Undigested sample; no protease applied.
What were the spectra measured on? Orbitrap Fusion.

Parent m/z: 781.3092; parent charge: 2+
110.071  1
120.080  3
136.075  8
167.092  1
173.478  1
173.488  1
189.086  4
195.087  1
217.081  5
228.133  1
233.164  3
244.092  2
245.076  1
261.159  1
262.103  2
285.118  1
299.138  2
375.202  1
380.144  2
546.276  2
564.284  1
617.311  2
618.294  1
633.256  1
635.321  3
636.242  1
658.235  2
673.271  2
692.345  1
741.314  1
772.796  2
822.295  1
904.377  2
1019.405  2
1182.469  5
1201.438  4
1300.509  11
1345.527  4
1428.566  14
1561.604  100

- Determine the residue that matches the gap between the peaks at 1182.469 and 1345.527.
  Delta = 163.058; match: tyrosine (Y) (residue mass 163.063).

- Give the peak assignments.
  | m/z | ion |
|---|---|
| 110.071 | immonium H |
| 136.075 | immonium Y |
| 189.086 | a2 |
| 217.081 | b2 |
| 244.092 | y2-H2O |
| 245.076 | y2-NH3 |
| 262.103 | y2 |
| 380.144 | b3 |
| 658.235 | b5 |
| 673.271 | y11^2+ |
| 741.314 | y7 |
| 772.796 | precursor-NH3^2+ |
| 904.377 | y8 |
| 1019.405 | y9 |
| 1182.469 | y10 |
| 1201.438 | b10 |
| 1300.509 | b11 |
| 1345.527 | y11 |
| 1428.566 | b12 |
| 1561.604 | precursor |

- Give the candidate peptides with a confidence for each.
  SEYYDYGHGEVQD (99%)

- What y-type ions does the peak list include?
  y2, y7, y8, y9, y10 and y11.

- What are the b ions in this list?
  b2, b3, b5, b10, b11 and b12.